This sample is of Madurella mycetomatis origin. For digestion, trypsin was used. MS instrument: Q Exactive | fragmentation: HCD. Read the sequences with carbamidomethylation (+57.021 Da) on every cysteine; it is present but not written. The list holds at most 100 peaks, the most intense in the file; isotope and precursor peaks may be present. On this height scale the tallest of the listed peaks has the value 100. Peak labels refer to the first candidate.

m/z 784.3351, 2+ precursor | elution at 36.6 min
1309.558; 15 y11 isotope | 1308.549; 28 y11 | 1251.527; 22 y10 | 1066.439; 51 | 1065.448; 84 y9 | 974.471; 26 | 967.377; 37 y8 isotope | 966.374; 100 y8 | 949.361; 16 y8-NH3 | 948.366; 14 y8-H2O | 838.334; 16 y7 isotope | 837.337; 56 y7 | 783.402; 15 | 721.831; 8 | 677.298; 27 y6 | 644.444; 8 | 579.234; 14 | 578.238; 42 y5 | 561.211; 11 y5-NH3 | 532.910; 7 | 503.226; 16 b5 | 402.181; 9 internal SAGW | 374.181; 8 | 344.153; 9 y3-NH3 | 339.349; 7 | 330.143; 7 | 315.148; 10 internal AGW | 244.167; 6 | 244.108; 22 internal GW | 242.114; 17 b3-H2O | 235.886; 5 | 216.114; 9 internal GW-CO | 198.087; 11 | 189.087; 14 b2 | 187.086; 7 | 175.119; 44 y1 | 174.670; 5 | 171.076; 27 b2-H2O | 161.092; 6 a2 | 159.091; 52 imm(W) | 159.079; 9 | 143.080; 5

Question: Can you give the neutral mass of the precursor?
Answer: Take the m/z, subtract 1.00728, multiply what remains by 2, and you get 1566.656 Da.

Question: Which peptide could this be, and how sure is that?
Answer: TSAGWVECVGCADR
Estimated confidence: 99%